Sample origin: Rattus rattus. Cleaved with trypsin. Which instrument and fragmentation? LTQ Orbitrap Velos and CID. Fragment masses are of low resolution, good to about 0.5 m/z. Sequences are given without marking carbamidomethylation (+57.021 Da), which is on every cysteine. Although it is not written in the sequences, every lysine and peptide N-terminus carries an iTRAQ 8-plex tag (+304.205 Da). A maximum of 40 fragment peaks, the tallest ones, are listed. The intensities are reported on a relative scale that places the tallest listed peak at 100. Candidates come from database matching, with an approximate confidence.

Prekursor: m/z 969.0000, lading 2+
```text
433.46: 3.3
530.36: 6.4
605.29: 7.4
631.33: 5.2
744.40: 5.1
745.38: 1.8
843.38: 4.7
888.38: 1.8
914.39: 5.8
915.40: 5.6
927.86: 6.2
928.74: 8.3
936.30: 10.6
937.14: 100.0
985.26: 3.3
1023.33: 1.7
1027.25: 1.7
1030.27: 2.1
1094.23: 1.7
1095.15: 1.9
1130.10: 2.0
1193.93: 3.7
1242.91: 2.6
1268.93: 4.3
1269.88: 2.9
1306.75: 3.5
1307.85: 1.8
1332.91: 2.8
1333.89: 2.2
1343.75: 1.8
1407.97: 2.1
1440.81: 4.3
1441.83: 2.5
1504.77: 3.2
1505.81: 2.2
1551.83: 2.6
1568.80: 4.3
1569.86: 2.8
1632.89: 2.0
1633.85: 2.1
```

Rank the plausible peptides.
QGDM(ox)SLAAVLTPEER - 0.99

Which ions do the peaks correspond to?
530.36 -> y4 | 605.29 -> b3 | 631.33 -> y5 | 744.40 -> y6 | 745.38 -> y6 isotope | 843.38 -> y7 | 914.39 -> y8 | 1306.75 -> b10 | 1307.85 -> b10 isotope | 1332.91 -> y12 | 1333.89 -> y12 isotope | 1407.97 -> b11

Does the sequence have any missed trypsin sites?
Count: 0.

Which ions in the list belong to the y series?
y4, y5, y6, y7, y8 and y12.

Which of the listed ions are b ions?
b3, b10 and b11.